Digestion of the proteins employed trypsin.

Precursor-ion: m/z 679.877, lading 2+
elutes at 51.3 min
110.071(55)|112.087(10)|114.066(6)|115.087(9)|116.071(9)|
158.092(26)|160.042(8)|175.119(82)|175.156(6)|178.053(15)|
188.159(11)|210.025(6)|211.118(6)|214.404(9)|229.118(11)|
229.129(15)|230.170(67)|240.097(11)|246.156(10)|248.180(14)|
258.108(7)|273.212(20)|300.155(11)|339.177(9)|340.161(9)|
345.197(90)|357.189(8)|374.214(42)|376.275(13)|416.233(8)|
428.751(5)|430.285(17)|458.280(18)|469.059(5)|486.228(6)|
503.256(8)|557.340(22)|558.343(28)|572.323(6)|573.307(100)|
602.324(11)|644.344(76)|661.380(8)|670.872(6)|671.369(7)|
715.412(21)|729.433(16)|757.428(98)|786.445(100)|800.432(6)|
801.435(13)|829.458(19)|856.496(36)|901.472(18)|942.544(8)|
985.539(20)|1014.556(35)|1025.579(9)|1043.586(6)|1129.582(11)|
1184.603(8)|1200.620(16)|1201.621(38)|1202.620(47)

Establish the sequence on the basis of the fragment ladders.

Since the precursor at m/z 679.877 has charge 2+, its neutral mass is 1357.739 Da.

The y-ion series, read from the C-terminus, with a start of 19.018 (water plus a proton):
y1 175.119: +156.101 = R
y2 246.156: +71.037 = A
y3 374.214: +128.058 = Q
y4 503.256: +129.042 = E
y5 602.324: +99.068 = V
y6 715.412: +113.088 = L/I
y7 786.445: +71.033 = A
y8 901.472: +115.027 = D
y9 1014.556: +113.084 = L/I
MH+ minus the last y ion: 344.19 = D with the terminal +229.16

From the N-terminus, the b series, with one proton (1.007) as its origin:
b1 345.197: +344.190 = D with the terminal +229.16
b2 458.280: +113.083 = L/I
b3 573.307: +115.027 = D
b4 644.344: +71.037 = A
b5 757.428: +113.084 = L/I
b6 856.496: +99.068 = V
b7 985.539: +129.043 = E
Remainder from the last b ion to MH+ minus water: 355.20 = a gap (residues unknown)

The peptide comes out as [TMT6plex]-DIDALVEQAR, calculated mass 1357.740 Da. These steps cannot tell L from I.

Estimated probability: 99%
Fragment annotation:
* 112.087 = imm R-NH3
* 158.092 = y_1-NH3
* 175.119 = y_1
* 229.118 = int. ID
* 229.129 = y_2-NH3
* 230.170 = whole tag
* 240.097 = int. EQ-H2O
* 246.156 = y_2
* 258.108 = int. EQ
* 300.155 = int. IDA
* 345.197 = b_1
* 357.189 = y_3-NH3
* 374.214 = y_3
* 430.285 = a_2
* 458.280 = b_2
* 486.228 = y_4-NH3
* 503.256 = y_4
* 573.307 = b_3
* 602.324 = y_5
* 644.344 = b_4
* 670.872 = precursor-H2O²⁺
* 671.369 = precursor-NH3²⁺
* 715.412 = y_6
* 729.433 = a_5
* 757.428 = b_5
* 786.445 = y_7
* 856.496 = b_6
* 901.472 = y_8
* 985.539 = b_7
* 1014.556 = y_9